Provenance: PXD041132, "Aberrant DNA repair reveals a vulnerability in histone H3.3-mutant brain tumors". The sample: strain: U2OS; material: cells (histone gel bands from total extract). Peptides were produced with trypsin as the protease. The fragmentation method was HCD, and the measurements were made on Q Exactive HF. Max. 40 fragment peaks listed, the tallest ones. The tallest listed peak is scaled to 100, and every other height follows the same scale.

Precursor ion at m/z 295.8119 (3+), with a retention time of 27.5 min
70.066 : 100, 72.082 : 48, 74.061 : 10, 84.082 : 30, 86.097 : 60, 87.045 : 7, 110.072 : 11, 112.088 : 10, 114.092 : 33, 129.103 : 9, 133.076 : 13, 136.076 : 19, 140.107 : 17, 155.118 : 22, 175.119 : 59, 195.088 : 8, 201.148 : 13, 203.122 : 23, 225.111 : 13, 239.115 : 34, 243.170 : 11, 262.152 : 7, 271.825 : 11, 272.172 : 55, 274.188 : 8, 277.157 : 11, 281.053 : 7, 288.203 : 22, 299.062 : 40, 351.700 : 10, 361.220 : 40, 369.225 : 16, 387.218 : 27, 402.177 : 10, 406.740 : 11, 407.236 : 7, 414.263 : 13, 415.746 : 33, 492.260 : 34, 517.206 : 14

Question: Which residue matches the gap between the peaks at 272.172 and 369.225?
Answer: Peak-to-peak difference 97.053; matches proline (P), residue mass 97.053.

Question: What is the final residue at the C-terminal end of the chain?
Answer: R (arginine).

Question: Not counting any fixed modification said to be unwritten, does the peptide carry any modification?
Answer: No reportable modification.

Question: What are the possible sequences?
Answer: THYDPPR
Match confidence: 98%
Runners-up: none

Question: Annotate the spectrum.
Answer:
imm P	70.07
a1	74.06
imm H	110.07
imm R-17	112.09
imm Y	136.08
y1	175.12
b2	239.12
y2	272.17
y3	369.23
b3	402.18
b4	517.21

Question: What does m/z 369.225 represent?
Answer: m/z 369.225 corresponds to y3, i.e. the last 3 residues (PPR), charge 1+.

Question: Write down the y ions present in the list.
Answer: y1, y2 and y3.

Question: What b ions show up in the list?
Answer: b2, b3 and b4.